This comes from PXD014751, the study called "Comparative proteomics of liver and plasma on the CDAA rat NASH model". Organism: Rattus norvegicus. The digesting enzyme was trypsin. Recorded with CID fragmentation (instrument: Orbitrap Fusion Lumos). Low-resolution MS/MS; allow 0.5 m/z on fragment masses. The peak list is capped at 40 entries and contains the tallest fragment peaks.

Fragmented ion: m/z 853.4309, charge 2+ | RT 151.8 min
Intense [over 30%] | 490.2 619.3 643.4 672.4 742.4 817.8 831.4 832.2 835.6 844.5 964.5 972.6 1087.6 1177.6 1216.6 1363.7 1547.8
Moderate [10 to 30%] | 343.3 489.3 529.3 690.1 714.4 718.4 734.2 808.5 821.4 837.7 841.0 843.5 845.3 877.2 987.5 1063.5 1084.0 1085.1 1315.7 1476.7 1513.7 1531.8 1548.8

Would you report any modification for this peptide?
Yes, specifically a TMT 6/10/11-plex tag on the N-terminus.

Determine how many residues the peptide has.
Its length is 12 residues.

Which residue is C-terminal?
Residue: arginine (R).

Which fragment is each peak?
490.2 [y4] | 619.3 [y5] | 734.2 [y6] | 964.5 [y8] | 1063.5 [y9] | 1177.6 [y10] | 1363.7 [y11] | 343.3 [b1] | 529.3 [b2] | 643.4 [b3] | 742.4 [b4] | 843.5 [b5] | 972.6 [b6] | 1087.6 [b7] | 1216.6 [b8] | 1315.7 [b9] | 1531.8 [b11] | 1513.7 [b11-H2O] | 714.4 [a4] | 844.5 [precursor-H2O++]

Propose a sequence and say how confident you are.
1) [TMT6plex]-LWNVTEDEVSER: 99%

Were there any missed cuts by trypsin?
No missed sites.